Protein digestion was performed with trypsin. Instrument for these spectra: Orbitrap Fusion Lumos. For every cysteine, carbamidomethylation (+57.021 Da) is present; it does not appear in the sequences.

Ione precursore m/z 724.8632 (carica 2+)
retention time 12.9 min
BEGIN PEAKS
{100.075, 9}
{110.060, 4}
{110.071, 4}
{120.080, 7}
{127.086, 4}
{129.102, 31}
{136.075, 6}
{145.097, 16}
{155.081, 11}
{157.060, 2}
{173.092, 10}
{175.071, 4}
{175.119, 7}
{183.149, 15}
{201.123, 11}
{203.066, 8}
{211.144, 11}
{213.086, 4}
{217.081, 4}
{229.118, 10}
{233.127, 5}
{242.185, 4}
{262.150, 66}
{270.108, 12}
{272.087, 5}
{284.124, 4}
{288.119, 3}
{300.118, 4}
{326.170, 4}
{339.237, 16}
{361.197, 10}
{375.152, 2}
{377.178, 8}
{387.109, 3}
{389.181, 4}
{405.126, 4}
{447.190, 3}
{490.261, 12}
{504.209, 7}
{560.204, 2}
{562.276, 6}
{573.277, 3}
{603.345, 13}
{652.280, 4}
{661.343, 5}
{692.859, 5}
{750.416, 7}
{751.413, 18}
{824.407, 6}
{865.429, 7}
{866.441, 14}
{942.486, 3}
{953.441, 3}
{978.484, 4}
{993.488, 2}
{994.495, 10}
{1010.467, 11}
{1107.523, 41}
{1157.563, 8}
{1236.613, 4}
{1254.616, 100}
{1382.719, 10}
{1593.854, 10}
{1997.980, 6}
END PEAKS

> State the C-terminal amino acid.
R (arginine).

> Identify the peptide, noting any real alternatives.
DLLPGEYVQMAGR (99%)

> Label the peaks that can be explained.
1107.523 y10; 201.123 a2; 1010.467 y9; 229.118 b2; 175.119 y1; 824.407 y7; 136.075 immonium Y; 562.276 y5; 661.343 y6; 953.441 y8

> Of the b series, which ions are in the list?
b2.

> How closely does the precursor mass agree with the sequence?
By calculation the m/z is 724.8638, which means an error of -0.8 ppm.

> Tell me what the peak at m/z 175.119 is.
m/z 175.119: y1, the last residue (R), charge 1+.

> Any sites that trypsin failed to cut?
No missed cleavages.